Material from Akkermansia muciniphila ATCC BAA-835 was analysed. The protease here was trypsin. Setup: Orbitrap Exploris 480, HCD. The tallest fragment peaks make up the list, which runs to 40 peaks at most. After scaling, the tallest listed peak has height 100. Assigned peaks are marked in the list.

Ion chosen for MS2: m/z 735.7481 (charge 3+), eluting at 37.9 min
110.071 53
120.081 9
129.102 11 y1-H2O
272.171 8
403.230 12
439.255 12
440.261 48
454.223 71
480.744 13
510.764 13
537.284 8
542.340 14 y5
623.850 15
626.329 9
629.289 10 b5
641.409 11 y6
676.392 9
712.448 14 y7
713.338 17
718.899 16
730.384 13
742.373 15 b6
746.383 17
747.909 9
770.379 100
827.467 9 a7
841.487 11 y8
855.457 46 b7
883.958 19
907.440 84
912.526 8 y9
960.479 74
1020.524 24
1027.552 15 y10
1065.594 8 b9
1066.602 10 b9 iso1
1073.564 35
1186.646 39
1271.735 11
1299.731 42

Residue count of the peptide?
It contains 20 residues.

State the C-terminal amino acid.
Lysine (K).

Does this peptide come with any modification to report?
No, none to report.

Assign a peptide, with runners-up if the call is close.
REVEDLLPLLDAEAVAARPK (near certain, 99%)

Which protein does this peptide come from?
Transcription termination/antitermination protein NusG (nusG, B2UQY7), residues 114 to 133.

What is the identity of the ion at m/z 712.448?
The signal at m/z 712.448 is annotated y7: the last 7 residues (AVAARPK), charge 1+.